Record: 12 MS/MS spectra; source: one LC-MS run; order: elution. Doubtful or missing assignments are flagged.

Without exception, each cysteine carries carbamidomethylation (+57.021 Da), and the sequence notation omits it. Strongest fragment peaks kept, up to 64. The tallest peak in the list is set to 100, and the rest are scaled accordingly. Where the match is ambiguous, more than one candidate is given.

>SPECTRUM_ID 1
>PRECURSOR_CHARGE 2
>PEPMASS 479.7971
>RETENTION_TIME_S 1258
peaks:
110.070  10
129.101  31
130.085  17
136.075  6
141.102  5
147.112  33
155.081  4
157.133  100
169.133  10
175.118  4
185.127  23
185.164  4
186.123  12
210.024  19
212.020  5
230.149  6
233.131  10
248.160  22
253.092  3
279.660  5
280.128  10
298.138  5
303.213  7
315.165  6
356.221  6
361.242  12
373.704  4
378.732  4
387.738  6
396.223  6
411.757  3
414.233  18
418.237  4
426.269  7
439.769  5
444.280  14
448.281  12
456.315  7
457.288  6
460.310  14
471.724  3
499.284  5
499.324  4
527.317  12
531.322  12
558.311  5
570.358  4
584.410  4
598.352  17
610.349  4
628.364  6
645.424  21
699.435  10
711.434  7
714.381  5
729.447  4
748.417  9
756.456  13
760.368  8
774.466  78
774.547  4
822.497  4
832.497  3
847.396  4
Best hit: unassigned

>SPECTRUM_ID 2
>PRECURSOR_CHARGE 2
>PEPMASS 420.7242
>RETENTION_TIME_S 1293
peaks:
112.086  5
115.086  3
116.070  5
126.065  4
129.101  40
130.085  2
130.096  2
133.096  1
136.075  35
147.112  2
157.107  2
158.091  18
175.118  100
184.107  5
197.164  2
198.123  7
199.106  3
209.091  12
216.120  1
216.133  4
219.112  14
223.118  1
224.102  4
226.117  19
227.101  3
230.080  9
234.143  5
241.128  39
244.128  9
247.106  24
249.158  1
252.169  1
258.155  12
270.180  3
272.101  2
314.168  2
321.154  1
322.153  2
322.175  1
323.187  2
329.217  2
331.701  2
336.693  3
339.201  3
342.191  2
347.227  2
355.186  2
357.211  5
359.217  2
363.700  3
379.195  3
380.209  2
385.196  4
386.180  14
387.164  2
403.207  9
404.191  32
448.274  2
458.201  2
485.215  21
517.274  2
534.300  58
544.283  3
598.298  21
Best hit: QTYTISK
How sure: 55%
Alternative assignments: another sequence or form 45%
Fragment ions:
y1-H2O	129.10
y1-NH3	130.09
Imm-Y	136.08
y1	147.11
y2-H2O	216.13
y2	234.14
y3-H2O	329.22
y3	347.23
y4	448.27

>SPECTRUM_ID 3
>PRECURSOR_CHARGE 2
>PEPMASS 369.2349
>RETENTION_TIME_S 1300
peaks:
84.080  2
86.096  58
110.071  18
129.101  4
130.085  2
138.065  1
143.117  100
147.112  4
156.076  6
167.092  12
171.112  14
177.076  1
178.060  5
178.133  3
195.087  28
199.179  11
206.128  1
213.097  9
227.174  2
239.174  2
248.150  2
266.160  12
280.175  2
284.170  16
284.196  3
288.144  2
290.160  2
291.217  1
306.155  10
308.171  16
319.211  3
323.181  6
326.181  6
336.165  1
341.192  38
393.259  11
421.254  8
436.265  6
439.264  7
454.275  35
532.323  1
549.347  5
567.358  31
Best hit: GIIIGHK
How sure: 85%
Alternative assignments: another sequence or form 15%
Modifications: none; Chemical formula: C34H60N10O8; Theoretical neutral mass: 736.4596 Da; Precursor mass error: -5.8 ppm; Backbone bonds with an ion: 5 of 6; Order taken from the database: G1-I2
Fragment ions:
Imm-K-NH3	84.08
Imm-L/I	86.10
Imm-H	110.07
y1-H2O	129.10
y1-NH3	130.09
a2	143.12
y1	147.11
GH-CO internal	167.09
b2	171.11
GH internal	195.09
II-CO internal	199.18
II internal	227.17
y2-H2O	266.16
y2	284.17
b3	284.20
IGH internal	308.17
y3-H2O	323.18
y3	341.19
IIGH internal	421.25
y4-H2O	436.27
y4	454.28
y5	567.36

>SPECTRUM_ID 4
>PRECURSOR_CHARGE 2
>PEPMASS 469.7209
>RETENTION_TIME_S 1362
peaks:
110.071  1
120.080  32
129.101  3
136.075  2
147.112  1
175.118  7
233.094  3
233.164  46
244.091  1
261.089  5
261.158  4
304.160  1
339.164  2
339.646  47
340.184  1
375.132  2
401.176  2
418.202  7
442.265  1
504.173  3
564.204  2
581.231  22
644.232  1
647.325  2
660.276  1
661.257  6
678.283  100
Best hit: not identified

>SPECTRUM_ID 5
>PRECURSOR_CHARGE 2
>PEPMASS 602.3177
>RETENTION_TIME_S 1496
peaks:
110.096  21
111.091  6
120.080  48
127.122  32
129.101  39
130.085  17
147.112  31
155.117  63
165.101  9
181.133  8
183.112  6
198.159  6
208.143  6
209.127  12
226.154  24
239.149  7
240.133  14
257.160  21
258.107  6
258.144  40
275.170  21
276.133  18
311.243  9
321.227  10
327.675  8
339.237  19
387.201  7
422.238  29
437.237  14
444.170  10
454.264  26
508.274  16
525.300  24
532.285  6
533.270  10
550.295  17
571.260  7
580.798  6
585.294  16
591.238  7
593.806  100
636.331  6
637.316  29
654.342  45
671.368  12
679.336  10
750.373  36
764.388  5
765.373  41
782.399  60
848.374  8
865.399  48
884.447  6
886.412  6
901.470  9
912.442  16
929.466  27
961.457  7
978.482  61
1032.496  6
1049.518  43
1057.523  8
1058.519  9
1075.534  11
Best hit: no reliable match

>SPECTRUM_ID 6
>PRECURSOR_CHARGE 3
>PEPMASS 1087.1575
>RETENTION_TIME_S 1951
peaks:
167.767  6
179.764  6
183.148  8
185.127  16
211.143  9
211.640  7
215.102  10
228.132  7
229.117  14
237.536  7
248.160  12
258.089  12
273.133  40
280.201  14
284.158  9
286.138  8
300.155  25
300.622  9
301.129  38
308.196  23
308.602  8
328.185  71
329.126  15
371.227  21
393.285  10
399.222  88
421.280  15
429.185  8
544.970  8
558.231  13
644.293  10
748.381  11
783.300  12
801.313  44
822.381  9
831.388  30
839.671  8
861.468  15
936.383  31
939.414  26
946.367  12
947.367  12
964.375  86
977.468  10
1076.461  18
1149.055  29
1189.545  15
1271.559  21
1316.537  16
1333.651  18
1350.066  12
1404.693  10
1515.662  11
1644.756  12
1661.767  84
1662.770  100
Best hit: HYGAEGEGYPPIIGAGGNGCILHYNDNNATK
How sure: 90%
Modifications: only the fixed ones; Chemical formula: C141H207N41O47S; Theoretical neutral mass: 3258.4789 Da; Precursor mass error: -8.6 ppm; Backbone bonds with an ion: 10 of 30; Order taken from the database: H1-Y2, G3-A4, G6-G8, P10-I12, I13-I21, Y24-A29, T30-K31
Fragment ions:
b4++	215.10
y2	248.16
a2	273.13
b2	301.13
PPI internal	308.20
PPII internal	421.28
b4	429.19
b5	558.23
y6-H2O	644.29
b8-H2O	783.30
b8	801.31
a9	936.38
y8	939.41
b9-H2O	946.37
b9-H2O isotope	947.37
b9	964.38
y9	1076.46
y10	1189.55
b12	1271.56
Probable co-eluting peptide: VDIAIPCATQNELTGEDAKK, charge 2, m/z 1087.04; its peaks: b3 328.19, b4 399.22, y7 748.38, y8 861.47, y12 1333.65, y13 1404.69, y15 1661.77

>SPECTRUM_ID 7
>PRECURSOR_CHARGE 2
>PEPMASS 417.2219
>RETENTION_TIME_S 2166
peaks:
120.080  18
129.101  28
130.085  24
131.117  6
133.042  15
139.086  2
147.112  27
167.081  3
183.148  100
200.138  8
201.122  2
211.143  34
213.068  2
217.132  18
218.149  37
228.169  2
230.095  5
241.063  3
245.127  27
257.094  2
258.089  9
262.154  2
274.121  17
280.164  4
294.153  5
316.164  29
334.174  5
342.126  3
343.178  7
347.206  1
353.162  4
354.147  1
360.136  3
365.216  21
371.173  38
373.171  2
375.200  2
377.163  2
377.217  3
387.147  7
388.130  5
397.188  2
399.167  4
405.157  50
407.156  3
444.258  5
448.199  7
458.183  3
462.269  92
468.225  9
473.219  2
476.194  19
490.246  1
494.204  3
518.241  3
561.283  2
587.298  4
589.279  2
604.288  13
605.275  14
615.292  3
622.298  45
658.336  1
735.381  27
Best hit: none found

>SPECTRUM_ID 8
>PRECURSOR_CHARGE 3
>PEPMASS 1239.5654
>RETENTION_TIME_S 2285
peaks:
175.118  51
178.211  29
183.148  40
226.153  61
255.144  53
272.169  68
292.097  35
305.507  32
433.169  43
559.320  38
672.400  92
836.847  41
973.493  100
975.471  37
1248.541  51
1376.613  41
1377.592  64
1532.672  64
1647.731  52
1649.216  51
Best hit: SDFTFTPKPNFGDKDPLYNGVECNGEDLSSIPR
How sure: 60%
Alternative assignments: another sequence or form 40%
Fragment ions:
y1	175.12
PK internal	226.15
y2-NH3	255.14
y2	272.17
b4-H2O	433.17
y5	559.32
y6	672.40
y9	973.49
y12	1376.61
y14	1532.67

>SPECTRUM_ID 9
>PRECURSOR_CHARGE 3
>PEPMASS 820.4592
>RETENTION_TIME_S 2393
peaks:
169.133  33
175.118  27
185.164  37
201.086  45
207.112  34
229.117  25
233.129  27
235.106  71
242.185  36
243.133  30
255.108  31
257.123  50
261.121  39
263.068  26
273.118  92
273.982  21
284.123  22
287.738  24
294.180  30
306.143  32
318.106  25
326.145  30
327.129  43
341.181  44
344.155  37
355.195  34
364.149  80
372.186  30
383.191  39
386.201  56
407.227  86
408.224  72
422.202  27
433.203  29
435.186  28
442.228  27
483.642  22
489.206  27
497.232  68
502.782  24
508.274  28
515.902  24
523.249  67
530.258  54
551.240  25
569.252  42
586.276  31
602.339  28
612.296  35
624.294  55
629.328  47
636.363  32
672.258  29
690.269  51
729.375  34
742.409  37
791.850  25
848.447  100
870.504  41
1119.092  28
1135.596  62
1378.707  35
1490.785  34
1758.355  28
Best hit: no reliable match

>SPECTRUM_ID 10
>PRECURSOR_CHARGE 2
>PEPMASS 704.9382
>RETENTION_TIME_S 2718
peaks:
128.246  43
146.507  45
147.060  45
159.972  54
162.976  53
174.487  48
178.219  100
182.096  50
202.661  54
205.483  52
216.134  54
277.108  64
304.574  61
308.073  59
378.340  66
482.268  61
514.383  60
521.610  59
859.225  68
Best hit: not identified

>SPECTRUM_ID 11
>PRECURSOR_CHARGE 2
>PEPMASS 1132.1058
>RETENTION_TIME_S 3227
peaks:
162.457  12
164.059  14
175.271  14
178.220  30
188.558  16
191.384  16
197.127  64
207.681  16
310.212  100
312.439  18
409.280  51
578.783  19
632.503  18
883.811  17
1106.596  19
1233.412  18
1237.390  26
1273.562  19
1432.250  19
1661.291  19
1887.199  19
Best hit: unassigned

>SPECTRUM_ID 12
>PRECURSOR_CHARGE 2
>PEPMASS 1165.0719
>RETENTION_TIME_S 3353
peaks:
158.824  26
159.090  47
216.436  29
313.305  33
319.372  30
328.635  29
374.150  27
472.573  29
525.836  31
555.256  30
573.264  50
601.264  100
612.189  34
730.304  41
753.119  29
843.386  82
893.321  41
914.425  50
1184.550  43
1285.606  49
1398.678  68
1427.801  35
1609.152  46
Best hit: no reliable match

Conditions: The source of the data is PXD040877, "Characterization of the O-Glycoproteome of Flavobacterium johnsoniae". Sample organism: Flavobacterium johnsoniae UW101. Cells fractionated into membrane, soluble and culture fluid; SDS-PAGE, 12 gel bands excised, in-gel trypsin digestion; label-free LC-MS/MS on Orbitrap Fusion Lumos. Sample conditions: strain: UW101; material: soluble fraction; extract: SDS-PAGE gel bands, trypsin digest. The proteins had been digested by trypsin. Acquired on Orbitrap Fusion Lumos.